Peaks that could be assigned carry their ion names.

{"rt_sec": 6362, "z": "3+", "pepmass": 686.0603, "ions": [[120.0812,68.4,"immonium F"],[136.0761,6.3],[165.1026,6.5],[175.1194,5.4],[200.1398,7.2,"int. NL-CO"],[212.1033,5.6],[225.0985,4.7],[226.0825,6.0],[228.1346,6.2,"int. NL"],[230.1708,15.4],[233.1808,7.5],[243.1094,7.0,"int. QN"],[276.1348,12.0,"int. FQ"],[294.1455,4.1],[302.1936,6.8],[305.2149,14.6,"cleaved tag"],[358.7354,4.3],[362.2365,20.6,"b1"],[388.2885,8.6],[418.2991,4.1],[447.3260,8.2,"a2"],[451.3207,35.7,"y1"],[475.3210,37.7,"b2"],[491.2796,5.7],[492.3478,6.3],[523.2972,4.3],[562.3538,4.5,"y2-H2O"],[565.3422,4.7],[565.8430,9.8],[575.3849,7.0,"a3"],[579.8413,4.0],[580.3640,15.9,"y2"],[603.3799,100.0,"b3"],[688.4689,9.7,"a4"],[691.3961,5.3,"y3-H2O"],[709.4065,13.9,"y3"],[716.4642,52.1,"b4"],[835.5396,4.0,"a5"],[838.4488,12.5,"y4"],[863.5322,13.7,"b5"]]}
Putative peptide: (+304.21)-GIQIFQNLEEEK(+304.21)
ID confidence: 99%
Modified residues: a TMTpro tag on the N-terminus and a TMTpro tag on K12; Monoisotopic mass: 2055.1498 Da; Error: +4.5 ppm; Intensity explained: 79%; Bonds covered: 9 of 11; Source protein: FERM domain-containing protein 6 (Frmd6, Q8VII0); Protein positions: 247-258; Taxon: Rattus norvegicus; Observed mass: 2055.159 Da

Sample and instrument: The analysed material came from Rattus norvegicus. Experimental condition: material: whole brain. Protease used: trypsin. Instrument used: Orbitrap Fusion. Fragmentation used: HCD.